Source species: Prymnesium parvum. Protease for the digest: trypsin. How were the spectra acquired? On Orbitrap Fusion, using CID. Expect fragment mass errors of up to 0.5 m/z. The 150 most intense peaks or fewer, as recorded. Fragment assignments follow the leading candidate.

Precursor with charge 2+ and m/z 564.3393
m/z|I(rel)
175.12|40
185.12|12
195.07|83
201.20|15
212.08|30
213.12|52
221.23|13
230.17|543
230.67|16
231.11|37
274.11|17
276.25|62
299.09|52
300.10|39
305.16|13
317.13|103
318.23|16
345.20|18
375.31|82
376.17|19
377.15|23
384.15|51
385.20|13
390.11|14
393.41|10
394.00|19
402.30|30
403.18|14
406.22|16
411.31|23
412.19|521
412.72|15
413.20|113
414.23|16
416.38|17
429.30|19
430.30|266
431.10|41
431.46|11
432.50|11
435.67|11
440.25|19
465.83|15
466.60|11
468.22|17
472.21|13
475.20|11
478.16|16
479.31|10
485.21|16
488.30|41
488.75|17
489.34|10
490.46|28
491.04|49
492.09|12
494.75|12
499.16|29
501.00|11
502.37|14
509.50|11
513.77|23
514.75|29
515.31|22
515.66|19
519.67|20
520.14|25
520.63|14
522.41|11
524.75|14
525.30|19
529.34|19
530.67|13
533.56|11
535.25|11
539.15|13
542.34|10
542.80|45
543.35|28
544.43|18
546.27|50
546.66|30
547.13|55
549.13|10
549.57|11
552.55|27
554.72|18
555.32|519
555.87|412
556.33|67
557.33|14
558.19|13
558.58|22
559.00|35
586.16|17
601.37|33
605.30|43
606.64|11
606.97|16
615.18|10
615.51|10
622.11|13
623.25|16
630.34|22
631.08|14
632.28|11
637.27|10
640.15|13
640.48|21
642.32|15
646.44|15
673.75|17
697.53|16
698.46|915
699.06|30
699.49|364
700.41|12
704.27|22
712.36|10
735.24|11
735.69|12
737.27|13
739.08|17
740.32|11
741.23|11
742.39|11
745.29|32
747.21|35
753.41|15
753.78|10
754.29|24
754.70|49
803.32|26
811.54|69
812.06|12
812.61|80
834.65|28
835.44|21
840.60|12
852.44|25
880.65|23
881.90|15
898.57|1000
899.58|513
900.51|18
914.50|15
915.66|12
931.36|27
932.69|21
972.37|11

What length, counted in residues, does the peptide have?
10 residues long.

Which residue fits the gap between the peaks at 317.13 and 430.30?
The gap equals 113.17 and corresponds to leucine or isoleucine (L/I), which has a residue mass of 113.08.

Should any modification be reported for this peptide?
No.

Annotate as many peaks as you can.
175.12 y1, 212.08 b2-H2O, 213.12 b2-NH3, 230.17 b2, 276.25 y2, 299.09 b3-H2O, 317.13 b3, 375.31 y3, 376.17 y3 13C, 402.30 a4, 412.19 b4-H2O, 430.30 b4, 431.10 b4 13C, 488.30 y4, 555.32 precursor-H2O++, 601.37 y5, 640.48 b6, 698.46 y6, 811.54 y7, 880.65 y8-H2O, 898.57 y8, 899.58 y8 13C

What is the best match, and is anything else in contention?
TQSLPIIVTR
Match confidence: 0.99

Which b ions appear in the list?
b2, b3, b4 and b6.